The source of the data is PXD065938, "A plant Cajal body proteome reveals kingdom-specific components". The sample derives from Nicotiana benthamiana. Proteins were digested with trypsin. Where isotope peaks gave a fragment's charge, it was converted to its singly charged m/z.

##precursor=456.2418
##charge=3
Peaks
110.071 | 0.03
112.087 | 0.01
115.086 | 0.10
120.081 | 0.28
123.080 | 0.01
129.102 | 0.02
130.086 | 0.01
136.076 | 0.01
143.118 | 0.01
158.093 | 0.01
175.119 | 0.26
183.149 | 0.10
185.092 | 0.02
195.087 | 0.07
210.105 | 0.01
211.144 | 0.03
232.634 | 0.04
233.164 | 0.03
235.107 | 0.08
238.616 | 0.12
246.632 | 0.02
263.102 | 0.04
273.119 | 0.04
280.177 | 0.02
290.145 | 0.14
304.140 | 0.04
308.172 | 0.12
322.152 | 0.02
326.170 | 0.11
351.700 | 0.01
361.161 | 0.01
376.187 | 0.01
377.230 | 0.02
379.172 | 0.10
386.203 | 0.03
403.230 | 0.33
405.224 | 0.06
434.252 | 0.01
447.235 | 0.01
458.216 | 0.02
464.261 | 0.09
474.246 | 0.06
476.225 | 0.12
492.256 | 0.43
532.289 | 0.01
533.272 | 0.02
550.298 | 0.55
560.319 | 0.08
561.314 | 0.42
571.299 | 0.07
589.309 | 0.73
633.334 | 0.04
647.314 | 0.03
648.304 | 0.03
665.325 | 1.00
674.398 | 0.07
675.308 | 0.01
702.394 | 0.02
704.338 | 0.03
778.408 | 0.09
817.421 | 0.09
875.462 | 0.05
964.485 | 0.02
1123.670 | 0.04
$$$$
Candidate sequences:
- SPHGIPIDFLDR (firm, 99%)
Mods: none; Chemical formula: C62H95N17O18; Mass error: -0.4 ppm; Intensity explained: 88%; Cleavages seen: 10 of 11
Peak identities:
175.119 y_1+
290.145 y_2+
403.230 y_3+
550.298 y_4+
665.325 y_5+
778.408 y_6+
875.462 y_7+
185.092 b_2+
322.152 b_3+
379.172 b_4+
492.256 b_5+
246.632 b_5++
589.309 b_6+
702.394 b_7+
351.700 b_7++
817.421 b_8+
964.485 b_9+
158.093 y_1-NH3+
273.119 y_2-NH3+
386.203 y_3-NH3+
532.289 y_4-H2O+
533.272 y_4-NH3+
647.314 y_5-H2O+
648.304 y_5-NH3+
304.140 b_3-H2O+
361.161 b_4-H2O+
474.246 b_5-H2O+
571.299 b_6-H2O+
464.261 a_5+
561.314 a_6+
674.398 a_7+
183.149 internal-IP-CO
195.087 internal-HG
211.144 internal-IP
235.107 internal-DF-CO
263.102 internal-DF
308.172 internal-HGI
326.170 internal-PID
376.187 internal-IDF
405.224 internal-PHGI
110.071 immonium H
112.087 immonium R-NH3
120.081 immonium F